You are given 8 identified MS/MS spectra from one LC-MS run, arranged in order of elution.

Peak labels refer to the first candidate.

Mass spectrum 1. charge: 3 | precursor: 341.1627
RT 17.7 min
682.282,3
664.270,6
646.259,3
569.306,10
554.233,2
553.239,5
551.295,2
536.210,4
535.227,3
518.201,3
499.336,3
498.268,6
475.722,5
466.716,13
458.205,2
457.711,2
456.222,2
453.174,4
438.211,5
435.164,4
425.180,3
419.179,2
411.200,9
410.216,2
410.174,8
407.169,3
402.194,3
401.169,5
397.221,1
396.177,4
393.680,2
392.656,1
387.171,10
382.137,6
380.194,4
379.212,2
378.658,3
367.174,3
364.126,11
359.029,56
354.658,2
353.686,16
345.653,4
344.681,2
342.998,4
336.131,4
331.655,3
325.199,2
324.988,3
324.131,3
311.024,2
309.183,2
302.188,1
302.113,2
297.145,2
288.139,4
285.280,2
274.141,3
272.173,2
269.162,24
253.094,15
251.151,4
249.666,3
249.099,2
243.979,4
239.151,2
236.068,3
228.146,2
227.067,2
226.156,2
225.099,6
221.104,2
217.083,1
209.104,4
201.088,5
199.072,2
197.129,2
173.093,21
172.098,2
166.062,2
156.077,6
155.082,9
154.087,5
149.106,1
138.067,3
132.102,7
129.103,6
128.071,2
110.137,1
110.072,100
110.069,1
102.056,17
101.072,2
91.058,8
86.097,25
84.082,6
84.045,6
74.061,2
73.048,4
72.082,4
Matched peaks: y1 +L = 132.102 | y2 +H = 269.162 | y3 +Q = 397.221 | y4 +T = 498.268 | y5 +A = 569.306 | y6^2 +H = 353.686 | y7^2 +D = 411.200 | y8^2 +E = 475.722 | b2 +AE = 201.088 | b4 +DH = 453.174 | y2-H2O = 251.151 | y3-H2O = 379.212 | y3-NH3 = 380.194 | y5-H2O = 551.295 | y6-H2O^2 = 344.681 | y7-H2O^2 = 402.194 | y8-H2O^2 = 466.716 | b4-H2O = 435.164 | a2 = 173.093 | a4 = 425.180 | int HA = 209.104 | int DH-CO = 225.099 | int DH = 253.094 | int DHA = 324.131 | int EDH-H2O = 364.126 | int TQH = 367.174 | int EDH = 382.137 | int HATQ = 438.211 | imm. T = 74.061 | imm. E-H2O = 84.045 | imm. L/I = 86.097 | imm. Q = 101.072 | imm. E = 102.056 | imm. H = 110.072
ID: AEDHATQHL, probability 99%

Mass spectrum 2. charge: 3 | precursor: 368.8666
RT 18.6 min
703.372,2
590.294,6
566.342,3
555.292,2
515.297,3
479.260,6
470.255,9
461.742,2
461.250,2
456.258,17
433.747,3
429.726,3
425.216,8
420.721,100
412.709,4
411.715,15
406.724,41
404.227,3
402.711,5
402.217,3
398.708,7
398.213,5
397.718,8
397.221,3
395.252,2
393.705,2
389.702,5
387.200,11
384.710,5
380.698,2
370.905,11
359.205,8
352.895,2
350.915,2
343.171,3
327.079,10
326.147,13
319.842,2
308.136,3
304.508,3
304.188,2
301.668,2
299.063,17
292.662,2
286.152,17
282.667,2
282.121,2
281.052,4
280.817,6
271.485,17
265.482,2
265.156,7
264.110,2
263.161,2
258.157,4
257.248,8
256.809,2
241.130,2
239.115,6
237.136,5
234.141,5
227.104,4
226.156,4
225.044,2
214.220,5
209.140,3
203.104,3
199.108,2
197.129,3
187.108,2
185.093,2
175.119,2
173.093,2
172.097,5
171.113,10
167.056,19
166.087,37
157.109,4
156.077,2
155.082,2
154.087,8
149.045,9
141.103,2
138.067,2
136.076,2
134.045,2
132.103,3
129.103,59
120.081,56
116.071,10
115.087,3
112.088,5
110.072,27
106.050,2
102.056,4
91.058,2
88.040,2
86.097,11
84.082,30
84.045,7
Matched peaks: y1 +F = 166.087 | y2 +V = 265.156 | y3 +H = 402.217 | y5 +ST = 590.294 | b2 +RE = 286.152 | b3 +T = 387.200 | b4 +K = 515.297 | b5^2 +S = 301.668 | b6 +T = 703.372 | b7^2 +H = 420.721 | b8^2 +V = 470.255 | b5-H2O^2 = 292.662 | b7-H2O^2 = 411.715 | b8-H2O^2 = 461.250 | b8-NH3^2 = 461.742 | a2 = 258.157 | a3 = 359.205 | int STH-H2O = 308.136 | int STH = 326.147 | int STHV = 425.216 | imm. E-H2O = 84.045 | imm. K-NH3 = 84.082 | imm. E = 102.056 | imm. H = 110.072 | imm. R-NH3 = 112.088 | imm. F = 120.081
ID: RETKSTHVF, probability 99%

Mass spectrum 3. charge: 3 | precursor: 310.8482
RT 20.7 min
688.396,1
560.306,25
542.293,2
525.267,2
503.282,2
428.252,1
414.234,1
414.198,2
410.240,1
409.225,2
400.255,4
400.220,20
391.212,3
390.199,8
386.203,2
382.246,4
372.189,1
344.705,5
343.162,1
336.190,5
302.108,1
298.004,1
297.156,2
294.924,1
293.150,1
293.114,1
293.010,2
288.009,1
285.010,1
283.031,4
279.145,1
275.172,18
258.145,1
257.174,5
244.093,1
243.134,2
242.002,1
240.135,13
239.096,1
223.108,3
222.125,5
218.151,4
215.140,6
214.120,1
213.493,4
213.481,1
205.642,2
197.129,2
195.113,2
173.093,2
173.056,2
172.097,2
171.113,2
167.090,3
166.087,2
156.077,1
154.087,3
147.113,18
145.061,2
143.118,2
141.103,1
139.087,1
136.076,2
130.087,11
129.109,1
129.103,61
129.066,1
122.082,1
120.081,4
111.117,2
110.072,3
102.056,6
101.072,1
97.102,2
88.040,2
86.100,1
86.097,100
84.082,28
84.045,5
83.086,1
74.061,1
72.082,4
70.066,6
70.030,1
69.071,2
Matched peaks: y1 +K = 147.113 | y1^2 = 74.061 | y2 +A = 218.151 | y3 +G = 275.172 | y4 +D = 390.199 | y5 +L = 503.282 | y6 +G = 560.306 | y7 +K = 688.396 | y7^2 = 344.705 | y8^2 +E = 409.225 | b2 +LE = 243.134 | b4 +KG = 428.252 | y1-H2O = 129.103 | y1-NH3 = 130.087 | y3-NH3 = 258.145 | y4-H2O = 372.189 | y6-H2O = 542.293 | y7-NH3^2 = 336.190 | y8-H2O^2 = 400.220 | b4-H2O = 410.240 | a2 = 215.140 | a4 = 400.255 | int GA-CO = 101.072 | int GA = 129.066 | int GL-CO = 143.118 | int DG-CO = 145.061 | int GL = 171.113 | int DG = 173.056 | int DGA = 244.093 | int GLDG = 343.162 | int KGLD = 414.234 | imm. E-H2O = 84.045 | imm. K-NH3 = 84.082 | imm. L/I = 86.097 | imm. D = 88.040 | imm. E = 102.056
ID: LEKGLDGAK, probability 99%

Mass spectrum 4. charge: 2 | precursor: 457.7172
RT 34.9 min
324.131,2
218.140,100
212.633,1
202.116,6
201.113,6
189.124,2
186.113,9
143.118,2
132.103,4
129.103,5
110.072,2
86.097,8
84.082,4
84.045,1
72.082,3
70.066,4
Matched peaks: y1 +L = 132.103 | y2 +G = 189.124 | b3 +GEH = 324.131 | imm. V = 72.082 | imm. E-H2O = 84.045 | imm. L/I = 86.097 | imm. H = 110.072
ID: GEHVTSDGL, probability 90%

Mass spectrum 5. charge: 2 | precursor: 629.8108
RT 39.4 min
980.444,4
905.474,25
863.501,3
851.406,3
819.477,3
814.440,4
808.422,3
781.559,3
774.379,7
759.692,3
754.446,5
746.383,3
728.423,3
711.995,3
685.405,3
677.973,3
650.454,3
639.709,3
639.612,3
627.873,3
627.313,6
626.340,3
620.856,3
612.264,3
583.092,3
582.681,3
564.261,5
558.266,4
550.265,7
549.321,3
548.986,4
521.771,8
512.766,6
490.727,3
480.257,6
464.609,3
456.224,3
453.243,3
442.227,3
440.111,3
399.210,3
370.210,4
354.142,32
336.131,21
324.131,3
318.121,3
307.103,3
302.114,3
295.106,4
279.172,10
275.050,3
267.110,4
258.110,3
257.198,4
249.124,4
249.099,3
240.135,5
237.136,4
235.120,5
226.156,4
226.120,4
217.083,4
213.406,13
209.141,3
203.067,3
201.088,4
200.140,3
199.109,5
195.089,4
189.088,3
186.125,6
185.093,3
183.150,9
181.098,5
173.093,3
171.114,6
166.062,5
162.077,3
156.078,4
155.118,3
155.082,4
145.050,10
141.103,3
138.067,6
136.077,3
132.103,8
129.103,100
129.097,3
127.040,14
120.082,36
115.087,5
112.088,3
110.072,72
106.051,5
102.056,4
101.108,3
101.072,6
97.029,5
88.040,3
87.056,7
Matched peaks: y1 +L = 132.103 | y2 +F = 279.172 | y7 = 808.422 | y8 +P = 905.474 | y8^2 = 453.243 | y9^2 +H = 521.771 | b2 +SE = 217.083 | b3 +H = 354.142 | b8 = 851.406 | b9 +E = 980.444 | b9^2 = 490.727 | b10^2 +F = 564.261 | y9-H2O^2 = 512.766 | b3-H2O = 336.131 | a2 = 189.088 | int PGSK = 370.210 | int PGSKQE = 627.313 | imm. Q = 101.072 | imm. K = 101.108 | imm. E = 102.056 | imm. H = 110.072 | imm. F = 120.082
ID: SEHPGSKQEFL, probability 99%

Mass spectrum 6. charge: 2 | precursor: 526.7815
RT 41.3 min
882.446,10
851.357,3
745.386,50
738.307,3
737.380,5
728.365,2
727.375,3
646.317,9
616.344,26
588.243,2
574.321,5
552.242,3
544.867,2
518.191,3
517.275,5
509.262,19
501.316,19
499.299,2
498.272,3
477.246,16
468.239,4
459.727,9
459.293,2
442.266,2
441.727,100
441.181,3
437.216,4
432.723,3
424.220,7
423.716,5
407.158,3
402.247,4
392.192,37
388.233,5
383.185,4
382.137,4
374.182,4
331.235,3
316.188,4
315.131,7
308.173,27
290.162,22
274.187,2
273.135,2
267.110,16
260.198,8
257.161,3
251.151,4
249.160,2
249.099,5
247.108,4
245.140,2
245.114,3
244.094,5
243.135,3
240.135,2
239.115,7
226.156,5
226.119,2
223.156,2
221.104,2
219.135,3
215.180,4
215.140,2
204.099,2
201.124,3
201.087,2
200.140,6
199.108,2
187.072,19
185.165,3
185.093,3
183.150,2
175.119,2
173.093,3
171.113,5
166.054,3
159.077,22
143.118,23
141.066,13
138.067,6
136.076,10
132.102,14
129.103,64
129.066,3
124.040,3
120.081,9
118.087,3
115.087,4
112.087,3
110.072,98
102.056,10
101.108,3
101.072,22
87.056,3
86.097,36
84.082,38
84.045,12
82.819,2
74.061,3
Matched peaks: y1 +V = 118.087 | y2 +R = 274.187 | y3 +N = 388.233 | y4 +L = 501.316 | y5 +D = 616.344 | y6 +E = 745.386 | y7 +H = 882.446 | y7^2 = 441.727 | y8^2 +L = 498.272 | b2 +GL = 171.113 | b3 +H = 308.173 | b4 +E = 437.216 | b5 +D = 552.242 | b8^2 +LNR = 468.239 | y2-NH3 = 257.161 | y6-H2O = 727.375 | y6-NH3 = 728.365 | y7-H2O^2 = 432.723 | b3-H2O = 290.162 | b8-NH3^2 = 459.727 | a2 = 143.118 | int LH-CO = 223.156 | int HE-CO = 239.115 | int HE-H2O = 249.099 | int LH = 251.151 | int HE = 267.110 | int HED = 382.137 | imm. E-H2O = 84.045 | imm. L/I = 86.097 | imm. N = 87.056 | imm. E = 102.056 | imm. H = 110.072 | imm. R-NH3 = 112.087
ID: GLHEDLNRV, probability 99%

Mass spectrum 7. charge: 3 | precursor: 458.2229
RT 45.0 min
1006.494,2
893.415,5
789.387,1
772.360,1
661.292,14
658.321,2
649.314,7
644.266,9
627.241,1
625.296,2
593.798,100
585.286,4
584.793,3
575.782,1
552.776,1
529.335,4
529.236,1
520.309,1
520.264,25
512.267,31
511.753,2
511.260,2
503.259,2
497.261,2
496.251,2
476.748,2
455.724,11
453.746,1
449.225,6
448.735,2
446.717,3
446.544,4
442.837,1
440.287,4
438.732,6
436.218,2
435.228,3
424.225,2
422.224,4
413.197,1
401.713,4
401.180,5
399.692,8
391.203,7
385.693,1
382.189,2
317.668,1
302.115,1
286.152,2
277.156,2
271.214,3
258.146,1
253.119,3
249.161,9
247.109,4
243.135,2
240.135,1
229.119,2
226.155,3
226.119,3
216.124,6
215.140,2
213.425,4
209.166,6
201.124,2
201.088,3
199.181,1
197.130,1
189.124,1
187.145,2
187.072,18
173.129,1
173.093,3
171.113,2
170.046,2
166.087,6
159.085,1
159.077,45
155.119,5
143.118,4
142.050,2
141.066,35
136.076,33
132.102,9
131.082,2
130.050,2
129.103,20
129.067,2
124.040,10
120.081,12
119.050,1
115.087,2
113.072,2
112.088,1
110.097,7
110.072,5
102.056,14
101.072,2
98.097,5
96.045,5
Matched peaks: y1 +F = 166.087 | y2 +S = 253.119 | y4 +RS = 496.251 | y5 +E = 625.296 | y6^2 +R = 391.203 | y7^2 +E = 455.724 | y8^2 +L = 512.267 | y9^2 +Y = 593.798 | y10^2 +E = 658.321 | b2 +GE = 187.072 | y7-NH3 = 893.415 | y7-H2O^2 = 446.717 | y8-NH3 = 1006.494 | y8-H2O^2 = 503.259 | y9-H2O^2 = 584.793 | y9-NH3^2 = 585.286 | y10-H2O^2 = 649.314 | a2 = 159.077 | int LE-CO = 215.140 | int LE = 243.135 | int YL-CO = 249.161 | int YL = 277.156 | int ER = 286.152 | imm. E = 102.056 | imm. R-NH3 = 112.088 | imm. F = 120.081 | imm. Y = 136.076
ID: GEYLERERSSF, probability 99%

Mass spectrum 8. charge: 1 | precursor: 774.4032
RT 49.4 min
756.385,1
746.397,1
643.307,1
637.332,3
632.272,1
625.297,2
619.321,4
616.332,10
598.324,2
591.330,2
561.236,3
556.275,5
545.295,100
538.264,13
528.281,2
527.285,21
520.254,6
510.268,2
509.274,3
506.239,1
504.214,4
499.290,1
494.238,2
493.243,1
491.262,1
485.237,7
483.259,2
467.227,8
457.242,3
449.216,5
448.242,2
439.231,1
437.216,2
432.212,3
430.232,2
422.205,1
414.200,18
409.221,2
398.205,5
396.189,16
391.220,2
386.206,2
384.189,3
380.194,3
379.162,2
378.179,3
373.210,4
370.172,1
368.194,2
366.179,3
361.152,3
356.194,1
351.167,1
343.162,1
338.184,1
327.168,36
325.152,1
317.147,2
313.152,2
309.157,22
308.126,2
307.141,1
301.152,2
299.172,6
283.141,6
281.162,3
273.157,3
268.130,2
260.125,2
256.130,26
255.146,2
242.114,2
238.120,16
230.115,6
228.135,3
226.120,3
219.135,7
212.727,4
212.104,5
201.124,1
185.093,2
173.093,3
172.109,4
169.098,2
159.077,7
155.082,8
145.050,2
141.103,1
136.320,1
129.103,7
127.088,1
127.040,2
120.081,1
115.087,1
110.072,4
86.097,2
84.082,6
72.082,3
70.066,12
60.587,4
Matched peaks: y2 +SL = 219.135 | y4 +TA = 391.220 | y5 +G = 448.242 | y6 +P = 545.295 | y7 +A = 616.332 | b2 +SA = 159.077 | b3 +A = 230.115 | b4 +P = 327.168 | b5 +G = 384.189 | b6 +T = 485.237 | b7 +A = 556.275 | b8 +S = 643.307 | y2-H2O = 201.124 | y4-H2O = 373.210 | y5-H2O = 430.232 | y6-H2O = 527.285 | y7-H2O = 598.324 | b4-H2O = 309.157 | b5-H2O = 366.179 | b6-H2O = 467.227 | b7-H2O = 538.264 | b8-H2O = 625.297 | a4 = 299.172 | a5 = 356.194 | a6 = 457.242 | a7 = 528.281 | p-H2O = 756.385 | int PG-CO = 127.088 | int AP-CO = 141.103 | int PG = 155.082 | int AP = 169.098 | int TA = 173.093 | int APG = 226.120 | int PGT-H2O = 238.120 | int TAS-H2O = 242.114 | int PGT = 256.130 | int TAS = 260.125 | int GTAS = 317.147 | int PGTAS = 414.200 | imm. P = 70.066 | imm. L/I = 86.097
ID: SAAPGTASL, probability 99%

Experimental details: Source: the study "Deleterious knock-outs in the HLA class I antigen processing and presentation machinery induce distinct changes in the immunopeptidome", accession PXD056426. The sample under study is from Homo sapiens. Digestion enzyme: none used. Instrument and fragmentation method: Q Exactive HF, HCD.